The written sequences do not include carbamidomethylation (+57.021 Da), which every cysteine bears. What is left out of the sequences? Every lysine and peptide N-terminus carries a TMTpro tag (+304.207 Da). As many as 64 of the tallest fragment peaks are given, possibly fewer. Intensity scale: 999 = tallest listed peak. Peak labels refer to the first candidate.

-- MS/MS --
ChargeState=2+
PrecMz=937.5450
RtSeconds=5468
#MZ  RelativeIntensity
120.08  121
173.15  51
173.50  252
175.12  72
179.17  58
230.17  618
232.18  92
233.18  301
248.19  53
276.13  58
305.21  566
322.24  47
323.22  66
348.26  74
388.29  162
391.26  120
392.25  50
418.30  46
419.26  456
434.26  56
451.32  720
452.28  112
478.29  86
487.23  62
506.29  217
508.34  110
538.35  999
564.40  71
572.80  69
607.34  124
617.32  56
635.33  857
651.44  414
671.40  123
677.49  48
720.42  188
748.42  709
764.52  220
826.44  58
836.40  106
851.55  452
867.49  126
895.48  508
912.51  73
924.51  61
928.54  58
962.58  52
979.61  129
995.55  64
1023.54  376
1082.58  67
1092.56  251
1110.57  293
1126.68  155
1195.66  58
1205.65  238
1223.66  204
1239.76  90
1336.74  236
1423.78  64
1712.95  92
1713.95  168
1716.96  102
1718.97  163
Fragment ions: 451.32 is y1 +K, 538.35 is y2 +S, 651.44 is y3 +I, 764.52 is y4 +L, 851.55 is y5 +S, 979.61 is y6 +Q, 1126.68 is y7 +F, 1239.76 is y8 +L, 419.26 is b1 +N, 506.29 is b2 +S, 635.33 is b3 +E, 748.42 is b4 +L, 895.48 is b5 +F, 1023.54 is b6 +Q, 1110.57 is b7 +S, 1223.66 is b8 +L, 1336.74 is b9 +I, 1423.78 is b10 +S, 962.58 is y6-NH3, 617.32 is b3-H2O, 1092.56 is b7-H2O, 1205.65 is b8-H2O, 391.26 is a1, 478.29 is a2, 607.34 is a3, 720.42 is a4, 867.49 is a5, 995.55 is a6, 1082.58 is a7, 1195.66 is a8, 928.54 is precursor-H2O++, 276.13 is FQ internal, 120.08 is imm F, 305.21 is cleaved tag
Candidate sequences:
1. NSELFQSLISK 0.99
Molecular formula: C72[13C]14H142N16[15N]4O25; Calculated monoisotopic mass: 1873.0806 Da; Matched intensity: 73%; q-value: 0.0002; Neutral mass: 1873.075 Da

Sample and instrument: The sample derives from Rattus norvegicus. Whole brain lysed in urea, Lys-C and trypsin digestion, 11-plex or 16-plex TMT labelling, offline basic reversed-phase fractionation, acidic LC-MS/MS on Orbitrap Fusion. Recorded for this sample: material: whole brain. The protein sample was treated with trypsin for digestion. Peptides were fragmented with HCD and the spectra were recorded on Orbitrap Fusion.